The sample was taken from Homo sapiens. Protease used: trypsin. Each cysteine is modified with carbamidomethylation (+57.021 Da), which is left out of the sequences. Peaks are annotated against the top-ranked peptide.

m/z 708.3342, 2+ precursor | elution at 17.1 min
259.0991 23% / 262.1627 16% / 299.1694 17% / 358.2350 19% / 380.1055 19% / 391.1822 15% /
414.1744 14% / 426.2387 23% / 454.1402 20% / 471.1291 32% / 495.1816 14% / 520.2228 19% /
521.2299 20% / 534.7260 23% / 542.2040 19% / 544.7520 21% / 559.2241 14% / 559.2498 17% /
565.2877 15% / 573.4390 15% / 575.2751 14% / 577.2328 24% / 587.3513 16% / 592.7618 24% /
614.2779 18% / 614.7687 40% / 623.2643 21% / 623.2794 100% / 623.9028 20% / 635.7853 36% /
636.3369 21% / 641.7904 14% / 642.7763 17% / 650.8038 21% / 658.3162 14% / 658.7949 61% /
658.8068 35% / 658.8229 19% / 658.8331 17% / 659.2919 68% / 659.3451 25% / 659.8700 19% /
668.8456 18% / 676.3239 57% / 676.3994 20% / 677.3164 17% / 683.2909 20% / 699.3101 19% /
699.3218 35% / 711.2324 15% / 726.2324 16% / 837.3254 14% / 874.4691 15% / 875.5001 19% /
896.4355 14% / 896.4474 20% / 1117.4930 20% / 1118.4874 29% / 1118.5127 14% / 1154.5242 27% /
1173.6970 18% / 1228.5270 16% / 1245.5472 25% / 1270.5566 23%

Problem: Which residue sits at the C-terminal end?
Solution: The residue is lysine (K).

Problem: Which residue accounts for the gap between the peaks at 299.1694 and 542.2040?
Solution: It works out to 243.0346, which fits tyrosine (Y) with phosphorylation (residue mass 243.0297).

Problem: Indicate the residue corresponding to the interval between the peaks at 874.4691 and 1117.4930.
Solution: Difference 243.0239, in line with tyrosine (Y) with phosphorylation (residue mass 243.0297).

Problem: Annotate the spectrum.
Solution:
623.2794: y_9(2+)
659.2919: y_5-NH3
658.7949: y_10(2+)
676.3239: y_5
614.7687: y_9-NH3(2+)
699.3218: prec-H2O(2+)
1154.5242: b_9
1245.5472: y_9
659.3451: prec-H3PO4(2+)
623.2643: b_5-H2O
1117.4930: y_8
542.2040: b_4
520.2228: y_4
614.2779: y_9-H2O(2+)
299.1694: b_3
559.2498: y_8(2+)
1228.5270: y_9-NH3
874.4691: y_7
391.1822: y_3
896.4355: b_7
658.3162: y_5-H2O

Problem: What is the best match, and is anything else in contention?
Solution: VAQY(+79.97)VVREEDK (prob. 99%)

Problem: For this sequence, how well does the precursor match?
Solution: The theoretical value, m/z 708.3320, yields a relative error of +3.2 ppm.